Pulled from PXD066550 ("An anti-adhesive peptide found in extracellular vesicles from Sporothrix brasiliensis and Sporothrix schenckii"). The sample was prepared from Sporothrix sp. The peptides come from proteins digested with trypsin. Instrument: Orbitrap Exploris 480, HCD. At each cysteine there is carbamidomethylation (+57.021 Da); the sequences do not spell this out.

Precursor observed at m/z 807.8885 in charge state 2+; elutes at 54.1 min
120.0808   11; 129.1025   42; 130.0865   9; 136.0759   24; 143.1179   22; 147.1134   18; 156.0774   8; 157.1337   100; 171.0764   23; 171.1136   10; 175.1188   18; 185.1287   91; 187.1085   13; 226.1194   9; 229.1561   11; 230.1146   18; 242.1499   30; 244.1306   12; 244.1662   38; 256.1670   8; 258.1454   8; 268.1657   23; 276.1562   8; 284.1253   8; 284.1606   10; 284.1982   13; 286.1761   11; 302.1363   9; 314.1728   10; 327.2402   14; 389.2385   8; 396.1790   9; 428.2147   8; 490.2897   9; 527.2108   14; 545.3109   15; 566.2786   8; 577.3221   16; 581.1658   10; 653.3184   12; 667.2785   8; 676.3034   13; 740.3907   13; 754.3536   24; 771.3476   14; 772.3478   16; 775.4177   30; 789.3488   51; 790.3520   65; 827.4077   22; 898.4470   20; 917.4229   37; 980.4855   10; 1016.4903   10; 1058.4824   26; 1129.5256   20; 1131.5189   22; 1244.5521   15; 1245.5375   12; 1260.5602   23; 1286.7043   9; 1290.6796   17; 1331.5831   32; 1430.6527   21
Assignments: 129.10 -> y1-H2O+ | 130.09 -> y1-NH3+ | 136.08 -> immonium Y | 147.11 -> y1+ | 157.13 -> a2+ | 185.13 -> b2+ | 258.15 -> y2-H2O+ | 276.16 -> y2+ | 284.13 -> int(VSD-H2O) | 284.20 -> b3+ | 302.14 -> int(VSD) | 389.24 -> y3+ | 490.29 -> y4+ | 577.32 -> y5+ | 740.39 -> y6+ | 898.45 -> y8+ | 1058.48 -> y9+ | 1129.53 -> y10+ | 1244.55 -> y11+ | 1331.58 -> y12+ | 1430.65 -> y13+
Top candidate: AIVSDACASYSTLEK (very high, 99%)
Mods: only the fixed ones
Precursor error: +1.1 ppm
Matched intensity: 40%
Bonds covered: 12 of 14
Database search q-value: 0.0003
Neutral mass: 1613.762 Da
Order not fixed by the main ion series: A1-I2, A8-S9